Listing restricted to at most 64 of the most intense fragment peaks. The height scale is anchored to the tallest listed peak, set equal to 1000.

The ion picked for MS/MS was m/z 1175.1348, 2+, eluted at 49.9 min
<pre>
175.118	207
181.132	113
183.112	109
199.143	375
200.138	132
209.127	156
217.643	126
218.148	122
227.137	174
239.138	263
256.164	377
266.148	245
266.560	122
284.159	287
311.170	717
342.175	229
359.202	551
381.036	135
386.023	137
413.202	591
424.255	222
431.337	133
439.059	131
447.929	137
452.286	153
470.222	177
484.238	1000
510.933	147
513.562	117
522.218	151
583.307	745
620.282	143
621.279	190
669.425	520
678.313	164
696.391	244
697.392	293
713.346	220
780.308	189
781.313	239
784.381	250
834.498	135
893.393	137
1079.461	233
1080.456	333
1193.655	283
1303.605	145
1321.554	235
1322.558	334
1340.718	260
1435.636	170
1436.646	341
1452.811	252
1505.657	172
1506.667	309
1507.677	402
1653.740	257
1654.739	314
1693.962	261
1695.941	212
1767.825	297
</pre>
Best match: [Acetyl]-QIADSVGAILFADISHPAGLIAK (tentative)
Precursor neutral mass: 2348.255 Da
What each peak is: 218.148 (y2+), 669.425 (y7+), 1452.811 (y14+), 1693.962 (y17+), 284.159 (b2+), 470.222 (b4+), 713.346 (b7+), 784.381 (b8+), 200.138 (y2-H2O+), 266.148 (b2-H2O+), 256.164 (a2+)

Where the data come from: The specimen is from Flavobacterium johnsoniae UW101. Conditions of this sample: strain: UW101; material: soluble fraction; extract: SDS-PAGE gel bands, trypsin digest. Proteins were proteolysed with trypsin. Which instrument? Orbitrap Fusion Lumos.